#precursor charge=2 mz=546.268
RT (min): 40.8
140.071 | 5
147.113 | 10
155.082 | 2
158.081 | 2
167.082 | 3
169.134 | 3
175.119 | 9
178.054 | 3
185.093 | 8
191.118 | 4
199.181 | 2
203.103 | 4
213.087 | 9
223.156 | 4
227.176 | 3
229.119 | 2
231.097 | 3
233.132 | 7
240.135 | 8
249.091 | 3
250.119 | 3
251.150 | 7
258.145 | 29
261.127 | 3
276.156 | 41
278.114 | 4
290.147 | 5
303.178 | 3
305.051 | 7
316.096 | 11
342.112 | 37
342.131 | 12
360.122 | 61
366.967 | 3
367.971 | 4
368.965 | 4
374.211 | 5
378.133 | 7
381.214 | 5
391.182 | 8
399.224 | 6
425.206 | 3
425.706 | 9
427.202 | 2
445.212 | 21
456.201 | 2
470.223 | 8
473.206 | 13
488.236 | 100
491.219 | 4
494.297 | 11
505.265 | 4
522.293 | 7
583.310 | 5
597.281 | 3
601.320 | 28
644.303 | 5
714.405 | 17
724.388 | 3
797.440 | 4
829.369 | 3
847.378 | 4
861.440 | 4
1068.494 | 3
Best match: ETM[+15.9949]IIPDEK [very high]
Chemical formula: C46H78N10O18S; Theoretical neutral mass: 1090.5216 Da; Share of listed intensity explained: 63%; Backbone bonds with an ion: 7 of 8; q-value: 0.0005; Protein match: Mimecan (Ogn, Q62000); Residues: 61-69; Organism: Mus musculus; Observed mass: 1090.521 Da; Order not shown by the fragments: E1-T2
What each peak is: y_4 488.236 | b_3-H2O 360.122 | y_2 276.156 | y_2-H2O 258.145 | y_5 601.320 | y_6 714.405 | b_4-H2O 473.206 | int PDE 342.131 | y_1 147.113 | b_2-H2O 213.087 | y_3 391.182 | y_4-H2O 470.223 | b_3 378.133 | int M[+15.9949]I-CO 233.132 | int M[+15.9949]II 374.211 | y_5-H2O 583.310 | y_7 861.440 | y_7-CH4SO 797.440 | b_4 491.219 | a_2 203.103 | b_2 231.097 | int M[+15.9949]I 261.127 | int TM[+15.9949] 249.091 | int II 227.176 | int II-CO 199.181

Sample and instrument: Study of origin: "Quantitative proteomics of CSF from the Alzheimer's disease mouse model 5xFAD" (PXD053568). The sample originates from Mus musculus. Conditions of this sample: material: cerebrospinal fluid. Digestion: trypsin. Measured on Q Exactive HF (HCD).